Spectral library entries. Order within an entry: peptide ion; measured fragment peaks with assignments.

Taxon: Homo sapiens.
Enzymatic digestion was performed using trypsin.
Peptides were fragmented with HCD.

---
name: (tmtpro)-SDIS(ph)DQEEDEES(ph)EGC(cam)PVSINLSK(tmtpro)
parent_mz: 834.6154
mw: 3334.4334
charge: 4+
ions:
  - [169.133, 34, "internal PV-CO"]
  - [173.128, 16]
  - [197.128, 9, "internal PV"]
  - [200.139, 12, "internal IN-CO"]
  - [227.844, 8]
  - [228.134, 8, "internal IN"]
  - [241.081, 9]
  - [245.076, 10, "internal ED"]
  - [266.149, 23, "internal PVS-H2O"]
  - [284.160, 12, "internal PVS"]
  - [310.103, 7]
  - [315.166, 9, "internal SIN"]
  - [366.714, 9]
  - [379.703, 8]
  - [388.709, 7]
  - [392.245, 8, "b1"]
  - [402.706, 14]
  - [411.219, 19]
  - [451.319, 40, "y1"]
  - [466.735, 24]
  - [507.272, 28, "b2"]
  - [522.742, 9]
  - [531.256, 19]
  - [538.350, 100, "y2"]
  - [581.360, 8, "y8^2+"]
  - [620.356, 12, "b3"]
  - [651.434, 26, "y3"]
  - [653.291, 7]
  - [689.378, 7, "b4-H3PO4"]
  - [748.449, 7, "y4-NH3"]
  - [765.477, 43, "y4"]
  - [804.404, 37, "b5-H3PO4"]
  - [878.562, 9, "y5"]
  - [932.462, 23, "b6-H3PO4"]
  - [965.593, 18, "y6"]
  - [1061.504, 17, "b7-H3PO4"]
  - [1161.714, 7, "y8"]
  - [1190.548, 15, "b8-H3PO4"]
  - [1305.573, 11, "b9-H3PO4"]
  - [1434.616, 10, "b10-H3PO4"]
Assignment confidence: 99%